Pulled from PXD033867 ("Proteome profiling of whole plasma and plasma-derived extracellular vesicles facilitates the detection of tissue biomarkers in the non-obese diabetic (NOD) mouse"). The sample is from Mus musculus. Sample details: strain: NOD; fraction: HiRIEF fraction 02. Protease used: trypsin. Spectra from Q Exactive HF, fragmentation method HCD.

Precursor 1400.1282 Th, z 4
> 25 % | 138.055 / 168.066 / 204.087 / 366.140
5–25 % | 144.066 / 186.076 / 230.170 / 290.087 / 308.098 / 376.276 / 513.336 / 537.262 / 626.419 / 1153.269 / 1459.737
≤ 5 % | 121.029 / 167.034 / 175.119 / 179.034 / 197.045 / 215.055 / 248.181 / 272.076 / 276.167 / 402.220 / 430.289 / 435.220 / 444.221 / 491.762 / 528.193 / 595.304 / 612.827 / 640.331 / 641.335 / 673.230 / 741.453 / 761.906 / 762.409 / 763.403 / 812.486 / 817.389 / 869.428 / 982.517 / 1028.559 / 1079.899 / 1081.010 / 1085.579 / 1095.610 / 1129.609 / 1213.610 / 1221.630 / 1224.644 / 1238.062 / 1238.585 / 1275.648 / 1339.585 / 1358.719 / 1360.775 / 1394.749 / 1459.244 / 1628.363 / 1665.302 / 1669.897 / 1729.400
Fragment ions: y1+ (376.28); y2+ (513.34); y3+ (626.42); y4+ (741.45); y5+ (812.49); y7+ (1028.56); y8+ (1129.61); y10+ (1358.72); b2+ (402.22); b4+ (640.33); b6+ (869.43); b6++ (435.22); b7+ (982.52); b7++ (491.76); b8+ (1095.61); b9+ (1224.64); b9++ (612.83); b10++ (641.34); b11+ (1394.75); b12++ (761.91); b20-NH3++ (1213.61); HexNAc fragment oxonium (138.06); HexNAc fragment oxonium (144.07); HexNAc-2H2O oxonium (168.07); HexNAc-H2O oxonium (186.08); HexNAc oxonium (204.09); NeuGc-H2O oxonium (290.09); NeuGc oxonium (308.10); HexHexNAc oxonium (366.14); Hex2HexNAc oxonium (528.19); Y0+++ (1085.58); Y1+++ (1153.27); Y1++ (1729.40); tag ion (230.17); b12++ isotope (762.41)
Hits:
- (+229.16)-GDTHTQILEGLQFNLTQTSEADIHK(+229.16) with an N-glycan of about 2342 Da, composition not settled, taking the precursor as the M+1 isotope peak	fairly confident